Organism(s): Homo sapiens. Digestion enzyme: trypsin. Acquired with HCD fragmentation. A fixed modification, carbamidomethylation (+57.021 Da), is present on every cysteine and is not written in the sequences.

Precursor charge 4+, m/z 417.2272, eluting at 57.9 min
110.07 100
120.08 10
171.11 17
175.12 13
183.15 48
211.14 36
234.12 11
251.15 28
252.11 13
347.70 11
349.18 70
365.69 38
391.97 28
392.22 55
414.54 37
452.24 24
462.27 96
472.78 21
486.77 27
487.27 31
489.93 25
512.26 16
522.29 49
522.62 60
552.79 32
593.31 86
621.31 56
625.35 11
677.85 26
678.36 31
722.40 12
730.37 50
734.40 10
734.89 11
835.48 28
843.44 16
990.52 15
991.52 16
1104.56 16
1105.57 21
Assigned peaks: imm H 110.07, imm F 120.08, a2 171.11, y1 175.12, internal PL-28 183.15, internal PL 211.14, internal LH 251.15, internal HN 252.11, y3 349.18, y6^2 365.69, y13^4 391.97, y10^3 414.54, y11^3 452.24, y4 462.27, y12^3 489.93, internal LHNF 512.26, y13^3 522.29, y13^3 iso1 522.62, y9^2 552.79, y5 593.31, y10^2 621.31, y11^2 677.85, y11^2 iso1 678.36, internal PLLHNF 722.40, y6 730.37, y12^2 734.40, y7 843.44, y8 990.52, y8 iso1 991.52, y9 1104.56, y9 iso1 1105.57
Best candidate: TPLLHNFLHMLSSR
Match confidence: 0.99
Mods: none
Elemental formula: C75H120N22O19S
Monoisotopic mass: 1664.8821 Da
Bonds covered: 12 of 13
Protein match: Activating molecule in BECN1-regulated autophagy protein 1 (AMBRA1, Q9C0C7)
Residues: 237-250
Protein's organism: Homo sapiens
Order not fixed by the main ion series: none